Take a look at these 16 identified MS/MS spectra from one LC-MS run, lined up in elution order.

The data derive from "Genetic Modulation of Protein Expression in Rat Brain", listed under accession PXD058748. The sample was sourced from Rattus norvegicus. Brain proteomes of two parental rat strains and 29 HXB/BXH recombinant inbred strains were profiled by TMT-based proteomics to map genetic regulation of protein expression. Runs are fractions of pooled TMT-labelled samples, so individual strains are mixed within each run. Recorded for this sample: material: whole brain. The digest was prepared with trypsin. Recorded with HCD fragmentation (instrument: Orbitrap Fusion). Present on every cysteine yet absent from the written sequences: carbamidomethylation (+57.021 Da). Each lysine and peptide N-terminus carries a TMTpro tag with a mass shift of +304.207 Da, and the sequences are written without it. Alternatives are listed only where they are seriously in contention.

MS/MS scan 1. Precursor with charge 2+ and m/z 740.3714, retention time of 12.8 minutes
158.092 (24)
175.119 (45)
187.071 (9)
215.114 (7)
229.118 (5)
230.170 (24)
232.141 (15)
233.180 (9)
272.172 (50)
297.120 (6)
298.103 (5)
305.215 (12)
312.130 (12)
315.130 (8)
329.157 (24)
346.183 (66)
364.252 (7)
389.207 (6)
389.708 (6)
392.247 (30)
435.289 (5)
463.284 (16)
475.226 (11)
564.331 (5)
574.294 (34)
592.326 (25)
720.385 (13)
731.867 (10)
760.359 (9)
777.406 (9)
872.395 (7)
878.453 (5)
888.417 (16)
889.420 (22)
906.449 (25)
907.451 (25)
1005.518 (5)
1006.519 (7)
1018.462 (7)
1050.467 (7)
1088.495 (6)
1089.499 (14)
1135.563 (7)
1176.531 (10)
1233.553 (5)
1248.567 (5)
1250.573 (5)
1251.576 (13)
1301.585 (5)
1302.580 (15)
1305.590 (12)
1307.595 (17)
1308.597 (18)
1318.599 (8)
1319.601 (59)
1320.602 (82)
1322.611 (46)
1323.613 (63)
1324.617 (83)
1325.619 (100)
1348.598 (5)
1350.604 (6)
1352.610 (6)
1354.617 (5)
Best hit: SAEQGEVENGR
Assignment confidence: near certain, 99%
Ion assignments: y3 at 346.183; y1 at 175.119; y5 at 574.294; b1 at 392.247; b6 iso1 at 907.451; b3 at 592.326; b6 at 906.449; y3-NH3 at 329.157; y1-NH3 at 158.092; b6-NH3 at 889.420; y8 at 888.417; b2 at 463.284; y2 at 232.141; b4 at 720.385; whole tag at 305.215; y4 at 475.226; y7 at 760.359; b5 at 777.406; int. EQG at 315.130; a1 at 364.252; y2-NH3 at 215.114; y10 at 1088.495; int. EQG-H2O at 297.120; b7 at 1005.518; a6 at 878.453; a2 at 435.289; a3 at 564.331

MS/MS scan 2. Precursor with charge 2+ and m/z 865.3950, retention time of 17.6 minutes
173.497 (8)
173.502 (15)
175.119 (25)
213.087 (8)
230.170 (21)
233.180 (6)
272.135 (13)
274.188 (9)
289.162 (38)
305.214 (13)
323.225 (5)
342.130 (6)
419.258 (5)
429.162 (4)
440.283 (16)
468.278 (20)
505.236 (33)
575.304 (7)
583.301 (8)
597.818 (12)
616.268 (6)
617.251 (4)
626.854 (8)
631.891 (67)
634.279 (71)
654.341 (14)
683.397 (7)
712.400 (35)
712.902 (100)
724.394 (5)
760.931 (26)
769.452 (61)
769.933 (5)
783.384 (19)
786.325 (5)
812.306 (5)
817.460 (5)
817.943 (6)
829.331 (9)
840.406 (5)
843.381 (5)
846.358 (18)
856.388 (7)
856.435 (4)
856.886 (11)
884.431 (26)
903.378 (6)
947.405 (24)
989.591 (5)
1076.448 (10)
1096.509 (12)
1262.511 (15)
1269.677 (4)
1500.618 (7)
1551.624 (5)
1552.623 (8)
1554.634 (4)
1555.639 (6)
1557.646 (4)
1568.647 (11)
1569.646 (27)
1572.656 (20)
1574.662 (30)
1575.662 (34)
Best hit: YGEETPDESENR
Assignment confidence: near certain, 99%
Ion assignments: y5 at 634.279; y2 at 289.162; y4 at 505.236; b5 at 884.431; y1 at 175.119; y8 at 947.405; b1 at 468.278; b4 at 783.384; y7 at 846.358; a1 at 440.283; y11 at 1262.511; b3 at 654.341; whole tag at 305.214; y2-NH3 at 272.135; b7 at 1096.509; precursor-NH3(2+) at 856.886; y9 at 1076.448; y7-NH3 at 829.331; precursor-H2O(2+) at 856.388; int. PDE at 342.130; y5-H2O at 616.268; a5 at 856.435; int. PDES at 429.162; y5-NH3 at 617.251

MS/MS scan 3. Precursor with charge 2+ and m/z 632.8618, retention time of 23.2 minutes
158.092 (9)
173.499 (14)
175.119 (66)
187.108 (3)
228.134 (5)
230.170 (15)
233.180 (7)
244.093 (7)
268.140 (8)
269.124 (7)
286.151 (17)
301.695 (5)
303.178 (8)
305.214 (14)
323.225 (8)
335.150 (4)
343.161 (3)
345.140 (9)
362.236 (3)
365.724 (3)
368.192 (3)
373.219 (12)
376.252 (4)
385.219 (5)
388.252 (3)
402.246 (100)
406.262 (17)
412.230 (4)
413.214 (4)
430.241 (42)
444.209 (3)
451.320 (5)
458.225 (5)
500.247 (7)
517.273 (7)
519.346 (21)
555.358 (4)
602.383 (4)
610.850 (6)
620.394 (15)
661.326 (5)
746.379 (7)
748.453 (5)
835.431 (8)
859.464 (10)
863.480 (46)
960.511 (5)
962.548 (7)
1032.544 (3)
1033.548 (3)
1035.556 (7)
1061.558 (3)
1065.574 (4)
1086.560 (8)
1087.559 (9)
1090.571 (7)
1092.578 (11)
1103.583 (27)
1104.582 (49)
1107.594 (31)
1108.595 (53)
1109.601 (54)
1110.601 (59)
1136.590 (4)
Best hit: TLTQDNIR
Assignment confidence: near certain, 98%
Ion assignments: y3 at 402.246; y1 at 175.119; b5 at 863.480; b2 at 519.346; b1 at 406.262; b3 at 620.394; whole tag at 305.214; y7 at 859.464; int. TQD at 345.140; y1-NH3 at 158.092; int. QD at 244.093; y6 at 746.379; y4 at 517.273; y4-NH3 at 500.247; b4 at 748.453; int. NI at 228.134; y3-NH3 at 385.219; int. LTQD at 458.225; b3-H2O at 602.383; int. DNI at 343.161

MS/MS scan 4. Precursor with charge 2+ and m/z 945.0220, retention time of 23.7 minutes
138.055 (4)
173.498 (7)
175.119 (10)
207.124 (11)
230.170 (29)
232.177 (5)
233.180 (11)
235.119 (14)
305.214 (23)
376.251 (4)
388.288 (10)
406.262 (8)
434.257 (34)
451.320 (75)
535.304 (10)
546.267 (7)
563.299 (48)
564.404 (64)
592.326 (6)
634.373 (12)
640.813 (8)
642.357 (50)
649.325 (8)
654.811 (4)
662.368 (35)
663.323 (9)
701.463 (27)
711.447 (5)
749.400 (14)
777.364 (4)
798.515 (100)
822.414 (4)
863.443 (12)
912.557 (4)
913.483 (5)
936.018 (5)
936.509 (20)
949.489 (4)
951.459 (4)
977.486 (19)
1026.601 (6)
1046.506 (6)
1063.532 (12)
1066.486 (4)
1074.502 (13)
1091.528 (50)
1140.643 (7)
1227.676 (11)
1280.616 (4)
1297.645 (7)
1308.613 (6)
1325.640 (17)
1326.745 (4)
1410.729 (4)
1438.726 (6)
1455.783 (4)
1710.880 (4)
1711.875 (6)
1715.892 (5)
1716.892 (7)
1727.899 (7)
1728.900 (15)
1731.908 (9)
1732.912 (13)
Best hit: EEVSNNNPHLK
Assignment confidence: near certain, 99%
Ion assignments: y4 at 798.515; y1 at 451.320; y2 at 564.404; b7 at 1091.528; b2 at 563.299; b3 at 662.368; b1 at 434.257; y3 at 701.463; whole tag at 305.214; precursor-NH3(2+) at 936.509; b6 at 977.486; b9 at 1325.640; b4 at 749.400; int. PH at 235.119; b7-NH3 at 1074.502; a3 at 634.373; a7 at 1063.532; b5 at 863.443; y8 at 1227.676; int. PH-CO at 207.124; a2 at 535.304; b9(2+) at 663.323; a1 at 406.262; y7 at 1140.643; a9 at 1297.645; y6 at 1026.601; b9-NH3 at 1308.613; b10 at 1438.726; precursor-H2O(2+) at 936.018; y5 at 912.557; b9-NH3(2+) at 654.811; y9 at 1326.745; a6 at 949.489; a10 at 1410.729; y10 at 1455.783

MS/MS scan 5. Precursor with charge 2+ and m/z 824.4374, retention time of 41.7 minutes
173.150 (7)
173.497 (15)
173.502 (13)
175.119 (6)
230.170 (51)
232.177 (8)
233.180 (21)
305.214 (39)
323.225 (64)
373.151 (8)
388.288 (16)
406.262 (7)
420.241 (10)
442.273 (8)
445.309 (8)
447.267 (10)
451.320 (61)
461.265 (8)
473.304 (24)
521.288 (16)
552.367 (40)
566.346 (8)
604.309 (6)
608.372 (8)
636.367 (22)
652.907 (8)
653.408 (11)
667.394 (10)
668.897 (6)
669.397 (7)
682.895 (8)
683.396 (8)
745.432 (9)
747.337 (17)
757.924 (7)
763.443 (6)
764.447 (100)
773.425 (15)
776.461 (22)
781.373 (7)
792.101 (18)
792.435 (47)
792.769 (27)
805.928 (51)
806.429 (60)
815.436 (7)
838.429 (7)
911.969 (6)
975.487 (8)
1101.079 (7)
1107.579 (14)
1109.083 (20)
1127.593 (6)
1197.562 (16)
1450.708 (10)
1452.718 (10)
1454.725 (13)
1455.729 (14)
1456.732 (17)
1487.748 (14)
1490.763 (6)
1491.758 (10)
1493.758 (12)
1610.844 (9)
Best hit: TDMESTLDK
Assignment confidence: very likely, 90%
Ion assignments: y1 at 451.320; whole tag at 305.214; b8 at 1197.562; b2 at 521.288; y2 at 566.346; b4 at 781.373; precursor-H2O(2+) at 815.436; b1 at 406.262; y7 at 1127.593

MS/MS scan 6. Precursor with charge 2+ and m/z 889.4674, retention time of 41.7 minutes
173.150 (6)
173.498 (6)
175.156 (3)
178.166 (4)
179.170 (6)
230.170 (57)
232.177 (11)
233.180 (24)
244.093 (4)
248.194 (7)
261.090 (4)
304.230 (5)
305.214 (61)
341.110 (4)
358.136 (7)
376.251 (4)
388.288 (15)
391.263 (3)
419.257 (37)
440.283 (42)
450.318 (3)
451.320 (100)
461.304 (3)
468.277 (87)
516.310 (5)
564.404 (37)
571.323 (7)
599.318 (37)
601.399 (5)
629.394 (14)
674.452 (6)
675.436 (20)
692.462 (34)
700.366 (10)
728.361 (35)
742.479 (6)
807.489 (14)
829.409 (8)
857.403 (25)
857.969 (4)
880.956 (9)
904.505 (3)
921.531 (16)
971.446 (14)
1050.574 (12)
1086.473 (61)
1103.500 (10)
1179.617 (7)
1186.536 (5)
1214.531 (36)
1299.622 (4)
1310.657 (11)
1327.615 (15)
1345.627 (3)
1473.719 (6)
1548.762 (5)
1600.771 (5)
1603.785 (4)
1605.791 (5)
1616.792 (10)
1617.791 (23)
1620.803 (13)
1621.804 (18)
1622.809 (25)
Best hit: YMEENDQLK
Assignment confidence: near certain, 99%
Ion assignments: y1 at 451.320; b1 at 468.277; b6 at 1086.473; whole tag at 305.214; a1 at 440.283; b2 at 599.318; y2 at 564.404; b7 at 1214.531; b3 at 728.361; y3 at 692.462; b4 at 857.403; y3-NH3 at 675.436; y5 at 921.531; b8 at 1327.615; b5 at 971.446; y4 at 807.489; y6 at 1050.574; y8 at 1310.657; a3 at 700.366; precursor-NH3(2+) at 880.956; a4 at 829.409; y7 at 1179.617; int. NDQ at 358.136; a2 at 571.323; y3-H2O at 674.452; a7 at 1186.536; int. ME at 261.090; a8 at 1299.622; int. EN at 244.093; y5-NH3 at 904.505

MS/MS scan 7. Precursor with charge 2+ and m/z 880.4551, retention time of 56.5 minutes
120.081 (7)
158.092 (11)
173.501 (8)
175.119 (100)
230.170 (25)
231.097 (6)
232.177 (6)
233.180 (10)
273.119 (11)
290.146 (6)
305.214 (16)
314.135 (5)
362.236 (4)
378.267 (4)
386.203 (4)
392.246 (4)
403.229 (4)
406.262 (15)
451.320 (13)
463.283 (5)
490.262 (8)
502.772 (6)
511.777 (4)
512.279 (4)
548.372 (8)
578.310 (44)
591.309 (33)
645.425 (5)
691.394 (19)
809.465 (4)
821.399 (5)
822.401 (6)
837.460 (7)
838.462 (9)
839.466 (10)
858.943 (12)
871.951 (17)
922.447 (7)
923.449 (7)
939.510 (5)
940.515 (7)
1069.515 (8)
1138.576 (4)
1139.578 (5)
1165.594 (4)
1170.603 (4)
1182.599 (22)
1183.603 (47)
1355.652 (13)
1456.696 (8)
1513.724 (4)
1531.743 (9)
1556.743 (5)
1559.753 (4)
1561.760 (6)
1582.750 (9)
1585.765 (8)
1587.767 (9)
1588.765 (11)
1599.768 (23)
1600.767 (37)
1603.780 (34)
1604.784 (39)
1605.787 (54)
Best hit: TGDIFTTETSIDR
Assignment confidence: near certain, 99%
Ion assignments: y1 at 175.119; b3 at 578.310; y5 at 591.309; y10 at 1182.599; b4 at 691.394; whole tag at 305.214; b1 at 406.262; y2-NH3 at 273.119; y1-NH3 at 158.092; b5 at 838.462; y9 at 1069.515; y4 at 490.262; immonium F at 120.081; y8 iso1 at 923.449; y8 at 922.447; int. TE at 231.097; y2 at 290.146; y7 at 821.399; b6 at 939.510; b2 at 463.283; y3 at 403.229; y3-NH3 at 386.203; a1 at 378.267

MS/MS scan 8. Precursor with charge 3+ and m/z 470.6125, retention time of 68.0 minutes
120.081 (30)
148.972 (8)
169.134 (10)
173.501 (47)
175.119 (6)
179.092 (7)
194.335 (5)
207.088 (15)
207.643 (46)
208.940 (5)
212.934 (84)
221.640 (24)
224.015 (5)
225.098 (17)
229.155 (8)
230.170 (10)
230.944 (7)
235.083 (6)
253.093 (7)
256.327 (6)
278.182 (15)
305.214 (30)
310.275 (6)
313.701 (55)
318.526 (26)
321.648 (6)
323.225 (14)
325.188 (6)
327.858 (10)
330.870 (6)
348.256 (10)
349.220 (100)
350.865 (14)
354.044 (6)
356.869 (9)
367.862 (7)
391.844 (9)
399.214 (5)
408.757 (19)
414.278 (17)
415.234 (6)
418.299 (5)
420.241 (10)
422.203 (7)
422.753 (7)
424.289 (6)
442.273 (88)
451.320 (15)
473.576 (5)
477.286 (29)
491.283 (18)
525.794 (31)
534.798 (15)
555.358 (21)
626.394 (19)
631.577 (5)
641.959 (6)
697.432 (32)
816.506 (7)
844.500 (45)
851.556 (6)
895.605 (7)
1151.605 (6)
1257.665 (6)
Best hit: HIAAFHSILP
Assignment confidence: near certain, 99%
Ion assignments: b4(2+) at 349.220; b1 at 442.273; b3(2+) at 313.701; b5 at 844.500; b4 at 697.432; b7-H2O(2+) at 525.794; whole tag at 305.214; immonium F at 120.081; b1(2+) at 221.640; b2 at 555.358; b3 at 626.394; b6(2+) at 491.283; a1 at 414.278; int. HS at 225.098; int. HS-H2O at 207.088; b7(2+) at 534.798; b2(2+) at 278.182; y2 at 229.155; b5(2+) at 422.753; a5 at 816.506

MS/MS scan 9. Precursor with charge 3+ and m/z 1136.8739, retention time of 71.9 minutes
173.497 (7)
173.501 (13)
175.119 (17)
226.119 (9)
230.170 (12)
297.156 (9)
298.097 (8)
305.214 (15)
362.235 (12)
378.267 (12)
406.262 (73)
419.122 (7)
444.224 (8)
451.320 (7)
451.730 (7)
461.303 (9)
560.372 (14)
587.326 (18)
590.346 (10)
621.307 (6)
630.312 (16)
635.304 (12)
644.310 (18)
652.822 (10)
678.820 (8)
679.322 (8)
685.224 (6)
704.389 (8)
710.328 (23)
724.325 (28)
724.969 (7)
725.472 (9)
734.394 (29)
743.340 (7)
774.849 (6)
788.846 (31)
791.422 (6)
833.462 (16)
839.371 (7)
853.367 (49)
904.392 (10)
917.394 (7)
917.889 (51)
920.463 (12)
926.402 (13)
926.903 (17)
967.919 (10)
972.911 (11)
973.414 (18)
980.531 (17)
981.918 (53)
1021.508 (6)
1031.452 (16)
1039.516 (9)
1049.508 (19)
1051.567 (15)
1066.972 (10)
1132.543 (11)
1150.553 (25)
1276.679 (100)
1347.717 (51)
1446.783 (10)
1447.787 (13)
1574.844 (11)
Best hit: TPSGGSEETHCEEEQVAPQAFVFGQNLR
Assignment confidence: near certain, 99%
Ion assignments: y11 at 1276.679; b1 at 406.262; b15(2+) at 981.918; y12 at 1347.717; b14(2+) at 917.889; b13(2+) at 853.367; b12(2+) at 788.846; y6 at 734.394; b11(2+) at 724.325; b9 at 1150.553; b8 at 1049.508; y5 at 587.326; b10(2+) at 644.310; b15-NH3(2+) at 973.414; y1 at 175.119; y8 at 980.531; y7 at 833.462; b16(2+) at 1031.452; whole tag at 305.214; y9 at 1051.567; y13 iso1 at 1447.787; b7 at 920.463; b10-H2O(2+) at 635.304; a1 at 378.267; y14 at 1574.844; b15-H2O(2+) at 972.911; b9-H2O at 1132.543; y13 at 1446.783; b3 at 590.346; b17(2+) at 1066.972; int. APQ at 297.156; int. PQ at 226.119; int. PQAF at 444.224; b5 at 704.389; int. HC at 298.097; int. CEE at 419.122; b6 at 791.422; a8 at 1021.508

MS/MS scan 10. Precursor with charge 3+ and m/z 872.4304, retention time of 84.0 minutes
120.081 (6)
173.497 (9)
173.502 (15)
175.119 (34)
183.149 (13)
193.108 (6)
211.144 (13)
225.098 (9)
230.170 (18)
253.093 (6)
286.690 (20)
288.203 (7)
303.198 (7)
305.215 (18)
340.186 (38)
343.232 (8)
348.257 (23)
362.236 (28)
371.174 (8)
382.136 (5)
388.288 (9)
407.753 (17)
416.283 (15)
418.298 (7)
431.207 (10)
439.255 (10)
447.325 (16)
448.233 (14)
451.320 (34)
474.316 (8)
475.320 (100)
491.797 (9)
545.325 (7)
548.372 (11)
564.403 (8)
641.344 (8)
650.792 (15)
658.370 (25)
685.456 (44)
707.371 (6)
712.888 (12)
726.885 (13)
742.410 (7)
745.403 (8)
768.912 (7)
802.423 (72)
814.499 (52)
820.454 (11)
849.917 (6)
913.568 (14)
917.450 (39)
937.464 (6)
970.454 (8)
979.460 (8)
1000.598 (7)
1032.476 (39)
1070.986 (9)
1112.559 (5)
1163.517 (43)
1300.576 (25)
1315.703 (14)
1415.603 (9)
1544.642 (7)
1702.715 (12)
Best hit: GLPLEVSAEDHMDDGSPICLR
Assignment confidence: near certain, 99%
Ion assignments: b2 at 475.320; y7 at 802.423; b5 at 814.499; b4 at 685.456; y10 at 1163.517; y8 at 917.450; y9 at 1032.476; int. PLE at 340.186; y1 at 175.119; b1 at 362.236; y11 at 1300.576; y5 at 658.370; whole tag at 305.215; a2 at 447.325; y11(2+) at 650.792; b6 at 913.568; y3 at 448.233; b10 at 1315.703; int. LP-CO at 183.149; int. LP at 211.144; b11(2+) at 726.885; y15 at 1702.715; int. PLEV at 439.255; y3-NH3 at 431.207; int. DH-CO at 225.098; y19(2+) at 1070.986; y12 at 1415.603; y6 at 745.403; y5-NH3 at 641.344; b16(2+) at 979.460; int. PIC at 371.174; b16-H2O(2+) at 970.454; y13 at 1544.642; y2 at 288.203; b7 at 1000.598; int. DH at 253.093; b13(2+) at 849.917; int. EDH at 382.136

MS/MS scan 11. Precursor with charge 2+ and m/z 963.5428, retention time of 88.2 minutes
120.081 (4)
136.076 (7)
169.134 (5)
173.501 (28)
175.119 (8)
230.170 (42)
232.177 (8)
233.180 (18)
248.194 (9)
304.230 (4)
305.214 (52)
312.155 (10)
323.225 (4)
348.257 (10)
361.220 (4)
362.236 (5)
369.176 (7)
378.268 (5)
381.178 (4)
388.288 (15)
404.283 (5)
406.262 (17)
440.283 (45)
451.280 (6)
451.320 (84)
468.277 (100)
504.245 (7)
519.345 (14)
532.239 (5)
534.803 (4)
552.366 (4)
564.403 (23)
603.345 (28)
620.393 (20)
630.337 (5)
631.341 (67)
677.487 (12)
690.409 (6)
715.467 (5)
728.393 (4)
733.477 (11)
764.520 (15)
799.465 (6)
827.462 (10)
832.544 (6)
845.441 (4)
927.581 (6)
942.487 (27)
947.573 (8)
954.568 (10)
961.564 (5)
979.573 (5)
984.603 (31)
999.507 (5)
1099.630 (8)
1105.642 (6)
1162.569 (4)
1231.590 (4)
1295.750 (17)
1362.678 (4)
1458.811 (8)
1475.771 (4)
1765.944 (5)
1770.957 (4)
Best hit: YYPVDGYSLLK
Assignment confidence: near certain, 99%
Ion assignments: b1 at 468.277; y1 at 451.320; b2 at 631.341; whole tag at 305.214; a1 at 440.283; y6 at 984.603; a2 at 603.345; b5 at 942.487; y2 at 564.403; y9 at 1295.750; y4 at 764.520; y3 at 677.487; int. PVD at 312.155; b4 at 827.462; y7 at 1099.630; y10 at 1458.811; immonium Y at 136.076; int. PVDG at 369.176; a4 at 799.465; y5 at 927.581; int. PVDGY at 532.239; b6 at 999.507; b7 at 1162.569; b3 at 728.393; b9 at 1362.678; b8-H2O at 1231.590; b10 at 1475.771

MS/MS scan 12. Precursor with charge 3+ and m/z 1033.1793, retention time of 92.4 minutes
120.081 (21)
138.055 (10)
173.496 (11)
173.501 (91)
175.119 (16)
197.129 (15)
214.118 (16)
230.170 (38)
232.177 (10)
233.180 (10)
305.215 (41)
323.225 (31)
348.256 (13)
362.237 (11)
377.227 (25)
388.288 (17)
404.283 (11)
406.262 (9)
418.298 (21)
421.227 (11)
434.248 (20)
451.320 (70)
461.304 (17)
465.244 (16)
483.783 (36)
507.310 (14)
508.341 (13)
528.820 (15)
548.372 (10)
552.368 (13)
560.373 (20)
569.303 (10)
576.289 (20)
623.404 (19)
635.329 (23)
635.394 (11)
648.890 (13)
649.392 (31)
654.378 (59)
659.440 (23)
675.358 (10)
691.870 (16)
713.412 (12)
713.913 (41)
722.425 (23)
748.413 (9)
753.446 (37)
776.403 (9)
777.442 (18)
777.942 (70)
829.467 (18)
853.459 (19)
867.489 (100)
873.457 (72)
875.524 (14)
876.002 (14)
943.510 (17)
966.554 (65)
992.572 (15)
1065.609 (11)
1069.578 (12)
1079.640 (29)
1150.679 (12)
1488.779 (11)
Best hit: TTFVNVIASGQFSEDM(ox)IPTVGFNM(ox)R
Assignment confidence: very likely, 90%
Ion assignments: b5 at 867.489; y8-CH4SO at 873.457; b6 at 966.554; b3 at 654.378; whole tag at 305.215; b4 at 753.446; b7 at 1079.640; immonium F at 120.081; y5-CH4SO at 576.289; y1 at 175.119; b2 at 507.310; b8 at 1150.679; y6-CH4SO at 675.358; y7-CH4SO at 776.403; b1 at 406.262

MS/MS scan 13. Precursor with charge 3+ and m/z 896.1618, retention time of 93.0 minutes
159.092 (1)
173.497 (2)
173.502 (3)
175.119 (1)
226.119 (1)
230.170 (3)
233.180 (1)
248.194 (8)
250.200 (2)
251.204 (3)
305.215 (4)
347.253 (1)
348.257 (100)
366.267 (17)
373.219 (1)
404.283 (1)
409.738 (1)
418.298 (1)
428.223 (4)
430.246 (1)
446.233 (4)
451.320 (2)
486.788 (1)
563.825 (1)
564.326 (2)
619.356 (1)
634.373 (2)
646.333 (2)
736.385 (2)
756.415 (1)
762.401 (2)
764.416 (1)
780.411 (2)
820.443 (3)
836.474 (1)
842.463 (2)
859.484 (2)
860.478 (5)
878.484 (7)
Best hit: LREDEGTWVQVSLLHFVPTR
Assignment confidence: very likely, 90%
Ion assignments: whole tag at 305.215; b8(2+) at 646.333; immonium W at 159.092; y6 at 756.415; y1 at 175.119; y3 at 373.219; y5 at 619.356; b1 at 418.298; b4(2+) at 409.738

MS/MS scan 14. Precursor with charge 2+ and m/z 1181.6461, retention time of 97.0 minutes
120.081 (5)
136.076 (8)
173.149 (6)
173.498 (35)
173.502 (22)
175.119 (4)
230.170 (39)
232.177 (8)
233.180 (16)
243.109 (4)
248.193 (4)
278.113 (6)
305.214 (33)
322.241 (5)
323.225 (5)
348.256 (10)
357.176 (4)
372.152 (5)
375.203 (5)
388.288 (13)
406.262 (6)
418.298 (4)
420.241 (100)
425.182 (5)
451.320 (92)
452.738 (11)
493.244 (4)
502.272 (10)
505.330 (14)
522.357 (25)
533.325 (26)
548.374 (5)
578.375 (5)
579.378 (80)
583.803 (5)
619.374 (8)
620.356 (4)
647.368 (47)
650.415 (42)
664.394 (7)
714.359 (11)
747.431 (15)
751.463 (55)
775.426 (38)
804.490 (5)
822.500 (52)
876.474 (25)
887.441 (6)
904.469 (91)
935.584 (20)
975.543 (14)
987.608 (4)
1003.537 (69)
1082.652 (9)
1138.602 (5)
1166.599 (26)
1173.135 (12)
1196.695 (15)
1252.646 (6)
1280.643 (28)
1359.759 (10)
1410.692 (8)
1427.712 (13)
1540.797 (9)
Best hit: DINQEVYNFLATAGAK
Assignment confidence: near certain, 99%
Ion assignments: b1 at 420.241; y1 at 451.320; b5 at 904.469; y3 at 579.378; b6 at 1003.537; y5 at 751.463; y6 at 822.500; b3 at 647.368; y4 at 650.415; b4 at 775.426; whole tag at 305.214; b8 at 1280.643; b7 at 1166.599; b2 at 533.325; y2 at 522.357; a5 at 876.474; y7 at 935.584; y9 at 1196.695; a4 at 747.431; a6 at 975.543; a2 at 505.330; b9 at 1427.712; precursor-NH3(2+) at 1173.135; y10 at 1359.759; y8 at 1082.652; b10 at 1540.797; a3 at 619.374; immonium Y at 136.076; b9-NH3 at 1410.692; int. YN at 278.113; b5-NH3 at 887.441; a8 at 1252.646; int. NQE at 372.152; immonium F at 120.081; a7 at 1138.602; y6-H2O at 804.490; int. YNF at 425.182; int. NFL at 375.203; int. NQ at 243.109; int. QEV at 357.176

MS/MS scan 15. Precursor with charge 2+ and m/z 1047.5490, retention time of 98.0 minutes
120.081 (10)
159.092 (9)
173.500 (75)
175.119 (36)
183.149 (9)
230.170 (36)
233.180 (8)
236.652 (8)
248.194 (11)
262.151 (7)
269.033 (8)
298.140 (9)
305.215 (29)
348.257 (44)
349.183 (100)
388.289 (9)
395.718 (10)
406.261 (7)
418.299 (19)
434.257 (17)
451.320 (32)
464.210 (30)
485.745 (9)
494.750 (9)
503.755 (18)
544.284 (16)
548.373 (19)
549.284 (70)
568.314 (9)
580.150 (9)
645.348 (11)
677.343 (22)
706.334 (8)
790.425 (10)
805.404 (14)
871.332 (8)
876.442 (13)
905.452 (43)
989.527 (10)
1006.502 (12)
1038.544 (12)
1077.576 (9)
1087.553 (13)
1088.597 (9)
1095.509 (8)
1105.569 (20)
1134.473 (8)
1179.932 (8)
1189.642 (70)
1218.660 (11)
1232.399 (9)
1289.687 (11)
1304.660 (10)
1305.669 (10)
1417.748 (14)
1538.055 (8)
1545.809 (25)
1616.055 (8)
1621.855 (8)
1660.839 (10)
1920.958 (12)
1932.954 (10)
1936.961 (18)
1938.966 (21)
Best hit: EDQLDTVLAVLEDSSR
Assignment confidence: near certain, 99%
Ion assignments: y3 at 349.183; y11 at 1189.642; b2 at 549.284; b5 at 905.452; y1 at 175.119; y4 at 464.210; whole tag at 305.215; y14 at 1545.809; b3 at 677.343; b7 at 1105.569; b1 at 434.257; y7 at 805.404; y13 at 1417.748; y8 at 876.442; b7-H2O at 1087.553; precursor-H2O(2+) at 1038.544; b6 at 1006.502; b9 at 1289.687; b8 at 1218.660; y12 iso1 at 1305.669; b4 at 790.425; y9 at 989.527; y15 at 1660.839; y12 at 1304.660; a7 at 1077.576; y10 at 1088.597; y6 at 706.334; a1 at 406.261; y2 at 262.151

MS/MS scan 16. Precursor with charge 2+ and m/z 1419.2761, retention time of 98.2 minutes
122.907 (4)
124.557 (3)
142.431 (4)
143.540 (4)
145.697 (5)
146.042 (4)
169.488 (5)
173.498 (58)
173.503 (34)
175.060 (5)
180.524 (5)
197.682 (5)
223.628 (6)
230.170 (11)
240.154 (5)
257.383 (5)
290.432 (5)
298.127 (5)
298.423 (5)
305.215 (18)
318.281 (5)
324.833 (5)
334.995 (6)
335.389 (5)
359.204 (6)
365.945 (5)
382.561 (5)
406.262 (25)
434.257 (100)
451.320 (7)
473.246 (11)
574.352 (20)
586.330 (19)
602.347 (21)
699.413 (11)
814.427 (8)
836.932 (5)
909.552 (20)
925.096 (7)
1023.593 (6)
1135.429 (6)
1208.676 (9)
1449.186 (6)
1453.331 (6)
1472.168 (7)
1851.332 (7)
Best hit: EPAPDSGLLGLFQGQNPLLLNSRP
Assignment confidence: very likely, 90%
Ion assignments: b1 at 434.257; a1 at 406.262; b3 at 602.347; y8 at 909.552; a3 at 574.352; y5 at 586.330; whole tag at 305.215; y4 at 473.246; y11 at 1208.676; b5 at 814.427; y3 at 359.204; y9 at 1023.593